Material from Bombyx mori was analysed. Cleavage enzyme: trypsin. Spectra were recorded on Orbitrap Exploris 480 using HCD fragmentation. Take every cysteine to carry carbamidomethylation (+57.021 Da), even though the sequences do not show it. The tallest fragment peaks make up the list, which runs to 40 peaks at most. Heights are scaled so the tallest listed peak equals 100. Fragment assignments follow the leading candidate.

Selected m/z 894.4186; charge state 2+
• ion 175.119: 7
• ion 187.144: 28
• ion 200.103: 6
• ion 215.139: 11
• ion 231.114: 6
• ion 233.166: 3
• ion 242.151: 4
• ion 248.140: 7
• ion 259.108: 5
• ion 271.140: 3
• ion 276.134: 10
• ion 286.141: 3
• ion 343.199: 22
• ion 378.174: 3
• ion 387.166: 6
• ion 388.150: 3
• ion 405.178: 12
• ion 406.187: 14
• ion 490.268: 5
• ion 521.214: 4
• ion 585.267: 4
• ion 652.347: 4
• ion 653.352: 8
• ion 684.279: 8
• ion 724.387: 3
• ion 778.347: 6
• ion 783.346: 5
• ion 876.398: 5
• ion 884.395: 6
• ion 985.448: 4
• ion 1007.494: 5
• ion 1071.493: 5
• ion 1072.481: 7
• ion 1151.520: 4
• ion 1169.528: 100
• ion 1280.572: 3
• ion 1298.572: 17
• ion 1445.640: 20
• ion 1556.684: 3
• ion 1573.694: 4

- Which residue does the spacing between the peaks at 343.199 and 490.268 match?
  Spacing 147.069 -> phenylalanine (F), residue mass 147.068.

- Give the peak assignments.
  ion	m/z
y1 +R	175.119
y3 +AC	406.187
y4 +D	521.214
y5 +Y	684.279
y6 +V	783.346
y7 +T	884.395
y8 +T	985.448
y9 +S	1072.481
y10 +P	1169.528
y10^2	585.267
y11 +E	1298.572
y12 +F	1445.640
y13 +Q	1573.694
b2 +TI	215.139
b3 +Q	343.199
b4 +F	490.268
y10-18	1151.520
y13-17	1556.684
y13-18^2	778.347
a2	187.144
int(IQ)	242.151
int(QF-28)	248.140
int(QF)	276.134
int(PST)	286.141
int(QFE-18)	387.166
int(QFE)	405.178

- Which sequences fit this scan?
  #1 TIQFEPSTTVYDACR 99%

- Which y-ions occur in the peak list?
  y1, y3, y4, y5, y6, y7, y8, y9, y10, y11, y12 and y13.

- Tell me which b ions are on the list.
  b2, b3 and b4.

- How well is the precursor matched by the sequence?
  Taking 894.4171 as the calculated m/z, the error equals +1.7 ppm.